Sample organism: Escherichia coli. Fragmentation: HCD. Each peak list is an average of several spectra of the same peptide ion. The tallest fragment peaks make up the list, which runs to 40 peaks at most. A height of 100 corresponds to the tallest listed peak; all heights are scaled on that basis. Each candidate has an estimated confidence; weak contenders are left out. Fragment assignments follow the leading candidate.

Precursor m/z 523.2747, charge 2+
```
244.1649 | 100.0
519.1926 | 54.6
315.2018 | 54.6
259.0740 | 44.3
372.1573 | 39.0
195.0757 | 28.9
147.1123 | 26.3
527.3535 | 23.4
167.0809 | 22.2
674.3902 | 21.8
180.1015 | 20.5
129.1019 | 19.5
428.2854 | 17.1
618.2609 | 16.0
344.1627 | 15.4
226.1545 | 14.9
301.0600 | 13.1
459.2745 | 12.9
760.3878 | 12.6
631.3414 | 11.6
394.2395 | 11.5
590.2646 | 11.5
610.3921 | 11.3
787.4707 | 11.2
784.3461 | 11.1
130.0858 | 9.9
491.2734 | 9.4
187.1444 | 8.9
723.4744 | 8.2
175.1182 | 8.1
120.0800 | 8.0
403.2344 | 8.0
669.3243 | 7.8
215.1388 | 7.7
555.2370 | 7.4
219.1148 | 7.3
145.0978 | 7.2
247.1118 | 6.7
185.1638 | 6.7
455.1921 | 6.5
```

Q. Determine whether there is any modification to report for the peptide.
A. Yes. What should be reported: cyclisation to pyroglutamate on Q1, oxidation on M2 and oxidation on M4.

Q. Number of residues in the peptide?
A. Number of residues: 9.

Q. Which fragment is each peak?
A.
129.1019  y_1-H2O
130.0858  y_1-NH3
147.1123  y_1
195.0757  b_2-CH4SO
219.1148  internal M(ox)V-CO
226.1545  y_2-H2O
244.1649  y_2
247.1118  internal M(ox)V
259.0740  b_2
315.2018  y_3
344.1627  a_3
372.1573  b_3
394.2395  y_7 2+
428.2854  y_4
455.1921  b_4-CH4SO
491.2734  parent-CH4SO 2+
519.1926  b_4
527.3535  y_5
590.2646  a_5
610.3921  y_6-CH4SO
618.2609  b_5
674.3902  y_6
723.4744  y_7-CH4SO
787.4707  y_7

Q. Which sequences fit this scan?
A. Q(pyro)M(ox)IM(ox)VLAPK, 99%

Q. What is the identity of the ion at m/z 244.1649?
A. m/z 244.1649 is y_2: the last 2 residues (PK), charge 1+.